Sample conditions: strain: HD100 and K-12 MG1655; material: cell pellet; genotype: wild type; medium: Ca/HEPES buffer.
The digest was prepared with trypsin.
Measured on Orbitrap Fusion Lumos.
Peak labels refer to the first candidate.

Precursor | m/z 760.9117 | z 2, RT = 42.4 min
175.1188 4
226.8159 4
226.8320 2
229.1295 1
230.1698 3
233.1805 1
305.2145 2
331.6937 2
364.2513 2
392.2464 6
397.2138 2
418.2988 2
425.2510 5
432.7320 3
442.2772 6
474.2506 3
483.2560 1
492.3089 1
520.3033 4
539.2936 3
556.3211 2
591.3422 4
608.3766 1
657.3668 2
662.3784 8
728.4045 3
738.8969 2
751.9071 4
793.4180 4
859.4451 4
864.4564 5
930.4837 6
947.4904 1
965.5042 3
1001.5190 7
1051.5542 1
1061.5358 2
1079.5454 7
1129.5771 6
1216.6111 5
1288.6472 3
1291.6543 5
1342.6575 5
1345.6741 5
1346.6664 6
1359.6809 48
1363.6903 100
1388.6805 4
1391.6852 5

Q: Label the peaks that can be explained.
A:
y1 +R 175.1188
y4 +PVA 442.2772
y5 +N 556.3211
y6 +T 657.3668
y7 +A 728.4045
y8 +M 859.4451
y9 +A 930.4837
y10 +A 1001.5190
y11 +Q 1129.5771
b1 +(+304.21)-S 392.2464
b2 +Q 520.3033
b3 +A 591.3422
b4 +A 662.3784
b5 +M 793.4180
b6 +A 864.4564
b7 +T 965.5042
b8 +N 1079.5454
y2-NH3 229.1295
y4-NH3 425.2510
y5-NH3 539.2936
b7-H2O 947.4904
b8-H2O 1061.5358
a1 364.2513
a2 492.3089
a8 1051.5542
p-H2O²⁺ 751.9071
whole tag 305.2145

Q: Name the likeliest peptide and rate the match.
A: {"(+304.21)-SQAAMATNPVAR": 0.99}

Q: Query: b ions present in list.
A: b1, b2, b3, b4, b5, b6, b7 and b8.

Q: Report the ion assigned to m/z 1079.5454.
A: Assignment for m/z 1079.5454: b8, i.e. the first 8 residues (SQAAMATN), charge 1+.